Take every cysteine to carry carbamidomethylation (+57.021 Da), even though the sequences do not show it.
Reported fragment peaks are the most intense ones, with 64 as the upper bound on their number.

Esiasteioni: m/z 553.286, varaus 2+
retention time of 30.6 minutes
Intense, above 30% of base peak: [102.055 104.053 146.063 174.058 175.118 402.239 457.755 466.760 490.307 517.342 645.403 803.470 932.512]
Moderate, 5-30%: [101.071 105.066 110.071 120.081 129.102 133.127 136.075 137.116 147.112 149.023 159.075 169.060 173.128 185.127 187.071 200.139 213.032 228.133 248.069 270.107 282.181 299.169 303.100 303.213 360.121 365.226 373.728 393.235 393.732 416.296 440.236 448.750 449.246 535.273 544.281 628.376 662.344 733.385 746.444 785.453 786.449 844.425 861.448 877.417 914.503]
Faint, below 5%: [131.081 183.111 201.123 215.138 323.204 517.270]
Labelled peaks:
y_1	175.12
y_2	303.21
y_3	416.30
y_4	517.34
y_5	645.40
y_5(2+)	323.20
y_6	746.44
y_6(2+)	373.73
y_7	803.47
y_7(2+)	402.24
y_8	932.51
y_8(2+)	466.76
b_1	174.06
b_2	303.10
b_3	360.12
y_5-17	628.38
y_7-18	785.45
y_7-17	786.45
y_7-18(2+)	393.24
y_8-18	914.50
y_8-18(2+)	457.76
a_1	146.06
precursor-18(2+)	544.28
internal GT-28	131.08
internal GT	159.08
internal EG-18	169.06
internal EG	187.07
internal TL	215.14
imm. Q	101.07
imm. E	102.06
imm. M	104.05
Sequence: (+42.01)-MEGTQTLKR
Probability: 0.99
Formula: C45H80N14O16S
Intensity explained: 70%
Source protein: Rho GTPase-activating protein 9 (ARHGAP9, Q9BRR9)
Position in protein: 257-265
Taxon: Homo sapiens
Precursor neutral mass: 1104.557 Da
Stretches of unproven order: none

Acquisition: This sample is of Homo sapiens origin. Sample conditions: extract: whole proteome; method: triplex SILAC (light/medium/heavy), basic reversed-phase fractionation, Q Exactive; silac mix: light lenalidomide 1 uM, medium lenalidomide 10 uM, heavy DMSO; fraction: 14. Fragmentation = HCD.